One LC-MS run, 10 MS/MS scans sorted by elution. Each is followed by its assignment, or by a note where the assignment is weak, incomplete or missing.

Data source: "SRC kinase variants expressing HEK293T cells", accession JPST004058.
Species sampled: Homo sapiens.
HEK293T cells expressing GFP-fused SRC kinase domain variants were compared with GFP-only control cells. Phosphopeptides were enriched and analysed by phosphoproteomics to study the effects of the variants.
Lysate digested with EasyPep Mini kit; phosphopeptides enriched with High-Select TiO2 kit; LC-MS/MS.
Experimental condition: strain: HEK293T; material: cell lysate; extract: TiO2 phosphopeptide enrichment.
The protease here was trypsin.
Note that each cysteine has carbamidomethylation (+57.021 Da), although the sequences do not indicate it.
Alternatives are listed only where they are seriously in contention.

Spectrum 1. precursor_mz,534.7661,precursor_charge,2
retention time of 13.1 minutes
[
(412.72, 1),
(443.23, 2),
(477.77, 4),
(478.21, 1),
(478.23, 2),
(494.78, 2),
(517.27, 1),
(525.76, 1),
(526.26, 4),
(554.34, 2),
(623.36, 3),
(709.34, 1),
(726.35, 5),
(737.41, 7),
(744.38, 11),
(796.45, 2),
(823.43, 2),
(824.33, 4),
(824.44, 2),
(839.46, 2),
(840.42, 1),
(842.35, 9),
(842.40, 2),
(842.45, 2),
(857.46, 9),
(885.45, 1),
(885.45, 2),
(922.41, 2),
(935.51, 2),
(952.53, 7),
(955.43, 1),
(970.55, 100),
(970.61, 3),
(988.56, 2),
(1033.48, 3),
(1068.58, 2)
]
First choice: LLGRNS(+79.97)NSK - strong
Annotation: b8-H3PO4++ 412.72, y8++ 478.23, p-H2O++ 525.76, p-NH3++ 526.26, b5 554.34, b6-H3PO4 623.36, b7-H3PO4 737.41, y7-H3PO4 744.38, y7-H2O 824.33, b8-H3PO4 824.44, y7 842.35, y8-H3PO4 857.46, b8 922.41, y8 955.43

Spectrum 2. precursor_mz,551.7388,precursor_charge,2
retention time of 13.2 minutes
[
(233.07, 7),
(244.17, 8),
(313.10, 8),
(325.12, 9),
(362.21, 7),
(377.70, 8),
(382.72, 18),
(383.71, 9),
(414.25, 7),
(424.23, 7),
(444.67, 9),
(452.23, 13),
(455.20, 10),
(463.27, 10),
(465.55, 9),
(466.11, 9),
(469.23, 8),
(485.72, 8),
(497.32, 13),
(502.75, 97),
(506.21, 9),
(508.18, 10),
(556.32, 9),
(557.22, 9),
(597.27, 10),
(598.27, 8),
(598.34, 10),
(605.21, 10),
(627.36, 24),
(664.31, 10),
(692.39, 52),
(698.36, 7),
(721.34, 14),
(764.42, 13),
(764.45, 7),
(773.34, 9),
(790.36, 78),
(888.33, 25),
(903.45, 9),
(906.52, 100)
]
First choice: TLS(+79.97)GS(+79.97)PRPK - very strong
Annotation: y7++ 444.67, y8-H3PO4++ 452.23, y4 497.32, p-H3PO4++ 502.75, b5-H3PO4 508.18, y5 664.31, y6 721.34, y7-H3PO4 790.36, y7 888.33, y8-H3PO4 903.45

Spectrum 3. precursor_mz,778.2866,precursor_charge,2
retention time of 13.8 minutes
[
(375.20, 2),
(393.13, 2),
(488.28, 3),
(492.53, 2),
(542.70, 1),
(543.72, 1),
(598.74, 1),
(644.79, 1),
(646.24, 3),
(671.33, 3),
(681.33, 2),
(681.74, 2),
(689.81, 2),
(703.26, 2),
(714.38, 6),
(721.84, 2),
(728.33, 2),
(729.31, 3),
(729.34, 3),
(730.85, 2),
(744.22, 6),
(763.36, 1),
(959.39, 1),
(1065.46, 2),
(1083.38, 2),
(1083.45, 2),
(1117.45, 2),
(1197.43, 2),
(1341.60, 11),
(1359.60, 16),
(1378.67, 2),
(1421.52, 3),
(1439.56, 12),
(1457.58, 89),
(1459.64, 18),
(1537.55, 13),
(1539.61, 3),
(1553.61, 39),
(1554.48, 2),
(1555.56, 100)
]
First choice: RMS(+79.97)ADMS(+79.97)EIEAR - weak
Annotation: y3 375.20, y4 488.28, y9-NH3++ 542.70, p-H3PO4++ 729.31, b9-H3PO4 1083.38, p 1555.56

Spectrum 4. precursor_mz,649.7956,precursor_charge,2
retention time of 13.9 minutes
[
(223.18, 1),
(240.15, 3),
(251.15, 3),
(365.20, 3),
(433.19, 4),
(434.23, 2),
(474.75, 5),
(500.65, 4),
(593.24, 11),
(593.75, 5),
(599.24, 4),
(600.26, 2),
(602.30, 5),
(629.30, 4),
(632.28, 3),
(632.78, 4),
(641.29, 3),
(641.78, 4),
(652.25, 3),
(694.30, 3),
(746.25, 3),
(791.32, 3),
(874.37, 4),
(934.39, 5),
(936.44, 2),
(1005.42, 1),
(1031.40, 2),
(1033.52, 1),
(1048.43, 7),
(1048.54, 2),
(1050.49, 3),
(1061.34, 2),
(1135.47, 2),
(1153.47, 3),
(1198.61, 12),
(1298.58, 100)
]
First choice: LHNTY(+79.97)VGASEK - strong
Annotation: b2 251.15, b3 365.20, b7++ 433.19, y4 434.23, y10++ 593.24, p-NH3++ 641.29, b6-NH3 791.32, y8 934.39, b9-H2O 1005.42, y9-NH3 1031.40, y9 1048.43, p 1298.58

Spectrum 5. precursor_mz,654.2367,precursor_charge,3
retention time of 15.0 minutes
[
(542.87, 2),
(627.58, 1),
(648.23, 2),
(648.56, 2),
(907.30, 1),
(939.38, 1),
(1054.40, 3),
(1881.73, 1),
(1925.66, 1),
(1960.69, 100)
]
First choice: GY(+79.97)DRGYDDRDY(+79.97)YSR - very weak / GY(+79.97)DRGYDDRDYY(+79.97)SR - very weak / GYDRGY(+79.97)DDRDY(+79.97)YSR - very weak / GYDRGY(+79.97)DDRDYY(+79.97)SR - very weak
These differ only in where the modification sits.
Annotation, assuming the first: p-H2O+++ 648.23, p-NH3+++ 648.56, b7 907.30, y6 939.38, y7 1054.40, p 1960.69

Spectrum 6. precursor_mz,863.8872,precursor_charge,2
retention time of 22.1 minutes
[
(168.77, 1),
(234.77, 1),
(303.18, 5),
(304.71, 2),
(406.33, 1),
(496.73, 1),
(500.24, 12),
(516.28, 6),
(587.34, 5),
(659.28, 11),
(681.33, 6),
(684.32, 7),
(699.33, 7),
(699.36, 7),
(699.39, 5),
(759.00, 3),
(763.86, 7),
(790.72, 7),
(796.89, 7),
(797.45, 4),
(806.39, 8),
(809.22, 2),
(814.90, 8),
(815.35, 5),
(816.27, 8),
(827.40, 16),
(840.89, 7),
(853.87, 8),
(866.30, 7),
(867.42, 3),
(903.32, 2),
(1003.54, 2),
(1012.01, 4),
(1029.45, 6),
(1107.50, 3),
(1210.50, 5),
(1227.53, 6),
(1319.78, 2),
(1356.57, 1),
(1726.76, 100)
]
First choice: EAAVEQAQSETS(+79.97)LGAR - weak / EAAVEQAQSET(+79.97)SLGAR - very weak / EAAVEQAQS(+79.97)ETSLGAR - very weak
These differ only in where the modification sits.
Annotation, assuming the first: y3 303.18, b5 500.24, b7-H2O 681.33, y6 684.32, b7 699.33, y14++ 763.86, p-H3PO4++ 814.90, b8 827.40, y11-NH3 1210.50, y11 1227.53, y12 1356.57

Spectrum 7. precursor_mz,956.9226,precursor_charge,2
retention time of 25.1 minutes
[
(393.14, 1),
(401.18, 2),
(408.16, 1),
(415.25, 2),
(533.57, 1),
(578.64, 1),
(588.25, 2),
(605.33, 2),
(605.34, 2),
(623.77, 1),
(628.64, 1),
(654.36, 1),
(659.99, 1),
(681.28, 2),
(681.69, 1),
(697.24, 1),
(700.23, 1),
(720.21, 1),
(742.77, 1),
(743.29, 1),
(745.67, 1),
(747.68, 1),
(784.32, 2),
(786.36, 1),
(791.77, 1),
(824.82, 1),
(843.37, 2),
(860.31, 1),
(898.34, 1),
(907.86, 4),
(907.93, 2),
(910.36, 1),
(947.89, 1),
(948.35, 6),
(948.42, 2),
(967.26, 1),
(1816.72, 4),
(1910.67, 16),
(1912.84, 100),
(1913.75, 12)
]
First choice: REDQEGS(+79.97)PPETSLPYK - weak / REDQEGSPPETS(+79.97)LPYK - very weak
These differ only in where the modification sits.
Annotation, assuming the first: b3 401.18, b7-H3PO4 784.32, p-H3PO4++ 907.93, p-NH3++ 948.42, p 1912.84

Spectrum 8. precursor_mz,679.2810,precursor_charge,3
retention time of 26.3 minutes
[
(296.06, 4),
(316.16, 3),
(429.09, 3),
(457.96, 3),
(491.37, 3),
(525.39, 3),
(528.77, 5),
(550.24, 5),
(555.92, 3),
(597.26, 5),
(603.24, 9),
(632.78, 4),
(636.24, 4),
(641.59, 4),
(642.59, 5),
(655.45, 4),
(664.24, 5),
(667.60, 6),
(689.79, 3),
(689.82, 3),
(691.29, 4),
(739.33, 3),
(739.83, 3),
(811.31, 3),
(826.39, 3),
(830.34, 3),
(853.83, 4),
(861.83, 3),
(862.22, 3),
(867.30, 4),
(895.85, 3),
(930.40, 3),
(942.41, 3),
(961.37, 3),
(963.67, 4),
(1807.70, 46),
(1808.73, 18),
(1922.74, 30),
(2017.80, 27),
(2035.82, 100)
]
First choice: LDSY(+79.97)VNADHDLYCNTR - strong
Annotation: y4 550.24, y9++ 597.26, y14+++ 603.24, y10++ 632.78, y15+++ 641.59, y11++ 689.79, y12++ 739.33, y12++ isotope 739.83, y6 826.39, y14-NH3++ 895.85, y14 1807.70, y15 1922.74, p 2035.82

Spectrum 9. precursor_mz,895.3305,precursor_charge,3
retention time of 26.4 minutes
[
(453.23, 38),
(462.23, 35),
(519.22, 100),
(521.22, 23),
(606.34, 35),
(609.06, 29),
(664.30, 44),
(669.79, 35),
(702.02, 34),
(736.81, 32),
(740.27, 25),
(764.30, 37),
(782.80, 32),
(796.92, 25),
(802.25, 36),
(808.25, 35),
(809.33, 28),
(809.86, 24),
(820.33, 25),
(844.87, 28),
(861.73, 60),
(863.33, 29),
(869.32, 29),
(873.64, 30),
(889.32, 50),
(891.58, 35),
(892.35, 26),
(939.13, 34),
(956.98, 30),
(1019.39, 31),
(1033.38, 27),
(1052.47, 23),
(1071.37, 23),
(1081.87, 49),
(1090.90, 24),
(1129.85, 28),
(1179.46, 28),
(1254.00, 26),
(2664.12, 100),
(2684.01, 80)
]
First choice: QQHVISTEEGDMMET(+79.97)NS(+79.97)TDDEK - very weak / QQHVISTEEGDMMET(+79.97)NST(+79.97)DDEK - very weak / QQHVIS(+79.97)TEEGDMMET(+79.97)NSTDDEK - very weak
These differ only in where the modification sits.
Annotation, assuming the first: b8-H2O++ 453.23, b8++ 462.23, b5 606.34, b12-NH3++ 669.79, p-H2O+++ 889.32

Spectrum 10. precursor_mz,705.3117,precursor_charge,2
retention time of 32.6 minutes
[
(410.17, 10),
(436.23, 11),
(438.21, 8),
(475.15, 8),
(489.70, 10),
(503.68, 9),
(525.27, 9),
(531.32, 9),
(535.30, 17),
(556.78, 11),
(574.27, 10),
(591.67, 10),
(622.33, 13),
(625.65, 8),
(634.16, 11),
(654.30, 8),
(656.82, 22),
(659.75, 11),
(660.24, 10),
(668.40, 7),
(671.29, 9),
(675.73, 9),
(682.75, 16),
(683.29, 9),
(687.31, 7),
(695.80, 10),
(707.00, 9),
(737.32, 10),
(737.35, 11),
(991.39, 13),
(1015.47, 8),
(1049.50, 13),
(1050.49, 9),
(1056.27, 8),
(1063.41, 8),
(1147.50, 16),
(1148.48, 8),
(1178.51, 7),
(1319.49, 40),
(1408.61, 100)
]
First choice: YVGVS(+79.97)SDSVGGFR - weak / YVGVSS(+79.97)DSVGGFR - very weak
These differ only in where the modification sits.
Annotation, assuming the first: y4 436.23, y5 535.30, y6 622.33, y7 737.35, y9 991.39, y11-H3PO4 1049.50